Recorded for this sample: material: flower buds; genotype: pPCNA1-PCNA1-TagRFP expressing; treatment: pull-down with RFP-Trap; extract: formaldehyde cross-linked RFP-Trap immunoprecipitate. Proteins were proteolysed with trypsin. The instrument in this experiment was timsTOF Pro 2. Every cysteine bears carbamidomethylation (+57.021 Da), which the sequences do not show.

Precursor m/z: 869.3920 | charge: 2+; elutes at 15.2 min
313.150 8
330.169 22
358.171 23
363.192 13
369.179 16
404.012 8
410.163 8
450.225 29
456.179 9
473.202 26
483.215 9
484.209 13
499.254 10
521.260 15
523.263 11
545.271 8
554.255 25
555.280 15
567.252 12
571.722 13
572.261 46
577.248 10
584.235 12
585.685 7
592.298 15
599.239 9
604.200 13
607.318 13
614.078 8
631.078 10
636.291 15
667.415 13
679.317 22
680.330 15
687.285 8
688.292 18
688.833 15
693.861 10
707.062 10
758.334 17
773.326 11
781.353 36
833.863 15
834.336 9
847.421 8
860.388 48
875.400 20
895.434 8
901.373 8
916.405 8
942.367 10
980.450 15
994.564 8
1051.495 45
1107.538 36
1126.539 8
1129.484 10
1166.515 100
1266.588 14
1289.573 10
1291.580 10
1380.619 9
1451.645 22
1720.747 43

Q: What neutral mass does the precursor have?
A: 1736.769 Da, calculated as (m/z − 1.00728) × 2.

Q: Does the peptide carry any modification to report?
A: No, none to report.

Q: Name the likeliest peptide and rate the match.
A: ASQADVDASDVSAASESK [confident]

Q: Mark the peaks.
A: b4 358.171, y3 363.192, y4 450.225, b5-17 456.179, b5 473.202, y5 521.260, b6-18 554.255, b6 572.261, y6 592.298, y7 679.317, b7 687.285, b8 758.334, y16-18^2 781.353, y17^2 833.863, parent-18^2 860.388, y9-18 875.400, b10-18 942.367, y10 980.450, y11 1051.495, b12-17 1129.484, y12 1166.515, y14 1380.619, y15 1451.645

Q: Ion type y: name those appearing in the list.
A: y3, y4, y5, y6, y7, y10, y11, y12, y14, y15 and y17.